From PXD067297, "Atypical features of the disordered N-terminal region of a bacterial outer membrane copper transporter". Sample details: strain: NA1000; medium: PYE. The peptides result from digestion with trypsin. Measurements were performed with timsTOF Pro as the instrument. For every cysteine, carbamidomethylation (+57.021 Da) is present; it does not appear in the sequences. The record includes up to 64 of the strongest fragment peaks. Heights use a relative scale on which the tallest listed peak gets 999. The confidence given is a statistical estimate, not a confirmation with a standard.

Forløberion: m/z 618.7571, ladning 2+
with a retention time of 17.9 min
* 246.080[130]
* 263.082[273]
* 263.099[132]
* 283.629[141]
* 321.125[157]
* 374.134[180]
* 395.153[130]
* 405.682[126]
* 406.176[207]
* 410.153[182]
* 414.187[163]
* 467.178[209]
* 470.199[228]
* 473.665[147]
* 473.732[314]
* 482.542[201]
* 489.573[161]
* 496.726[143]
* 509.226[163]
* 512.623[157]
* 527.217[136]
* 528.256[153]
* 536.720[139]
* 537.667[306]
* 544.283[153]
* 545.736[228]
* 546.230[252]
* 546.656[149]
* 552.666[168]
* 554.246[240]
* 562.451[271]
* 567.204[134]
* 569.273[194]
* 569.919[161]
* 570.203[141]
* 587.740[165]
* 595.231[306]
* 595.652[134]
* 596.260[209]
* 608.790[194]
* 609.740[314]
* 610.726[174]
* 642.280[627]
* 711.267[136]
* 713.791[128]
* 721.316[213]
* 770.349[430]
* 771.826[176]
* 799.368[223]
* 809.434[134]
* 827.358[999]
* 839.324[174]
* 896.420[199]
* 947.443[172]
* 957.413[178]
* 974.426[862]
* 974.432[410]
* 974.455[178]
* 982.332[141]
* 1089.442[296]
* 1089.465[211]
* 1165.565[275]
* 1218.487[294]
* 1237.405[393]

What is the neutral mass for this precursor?
1235.500 Da, where the mass equals 2 times (m/z − 1.00728).

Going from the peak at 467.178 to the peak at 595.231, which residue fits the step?
They sit 128.053 apart, and that matches glutamine (Q) (residue mass 128.059).

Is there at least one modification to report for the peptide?
No, nothing to report.

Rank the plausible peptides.
GSRPEDQGFDE
ID confidence: 98%

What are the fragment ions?
827.36 = b_8, 642.28 = b_6, 770.35 = b_7, 974.43 = b_9, 595.23 = y_5, 799.37 = a_8, 1089.47 = b_10, 467.18 = y_4, 410.15 = y_3, 957.41 = b_9-NH3, 414.19 = b_8(2+), 536.72 = b_10-NH3(2+)

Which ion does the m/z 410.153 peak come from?
The peak at m/z 410.153 belongs to y_3, i.e. the last 3 residues (FDE), charge 1+.

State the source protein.
Arylsulfatase family protein (CCNA_01230, A0A0H3C7G1), residues 207 to 217.

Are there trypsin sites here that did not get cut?
There are none.